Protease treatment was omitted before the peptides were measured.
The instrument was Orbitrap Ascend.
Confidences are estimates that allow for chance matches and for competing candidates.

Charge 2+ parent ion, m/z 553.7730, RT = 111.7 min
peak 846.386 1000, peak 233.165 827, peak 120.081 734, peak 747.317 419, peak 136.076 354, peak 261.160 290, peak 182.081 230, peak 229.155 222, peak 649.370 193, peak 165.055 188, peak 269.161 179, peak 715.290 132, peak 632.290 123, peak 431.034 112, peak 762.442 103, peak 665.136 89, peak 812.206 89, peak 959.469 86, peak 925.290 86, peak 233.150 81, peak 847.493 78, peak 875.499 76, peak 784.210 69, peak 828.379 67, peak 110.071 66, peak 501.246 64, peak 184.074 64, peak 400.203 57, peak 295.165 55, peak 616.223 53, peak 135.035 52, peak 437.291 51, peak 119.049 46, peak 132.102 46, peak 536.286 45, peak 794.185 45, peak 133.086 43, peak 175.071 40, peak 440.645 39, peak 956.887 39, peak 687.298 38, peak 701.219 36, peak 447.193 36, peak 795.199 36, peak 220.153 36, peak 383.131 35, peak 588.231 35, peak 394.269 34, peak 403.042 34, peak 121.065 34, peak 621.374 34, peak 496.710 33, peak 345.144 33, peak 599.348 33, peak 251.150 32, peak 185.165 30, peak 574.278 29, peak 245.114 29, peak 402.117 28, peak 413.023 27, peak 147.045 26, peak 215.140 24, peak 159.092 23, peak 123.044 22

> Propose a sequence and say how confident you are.
FLVDMTMHL, confident

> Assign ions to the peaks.
imm(H) (110.071), imm(F) (120.081), y1 (132.102), a2 (233.165), y2-H2O (251.150), b2 (261.160), y2 (269.161), y3 (400.203), VDMT internal (447.193), y4 (501.246), y5 (632.290), y6 (747.317), y7-H2O (828.379), y7 (846.386), y8 (959.469)

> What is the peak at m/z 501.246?
The peak at m/z 501.246 comes from y4, that is, the last 4 residues (TMHL), charge 1+.

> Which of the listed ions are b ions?
b2.

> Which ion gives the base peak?
The signal at m/z 846.386 is annotated y7: the last 7 residues (VDMTMHL), charge 1+.

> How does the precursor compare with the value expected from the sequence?
With a calculated m/z of 553.7723, the error comes to +1.3 ppm.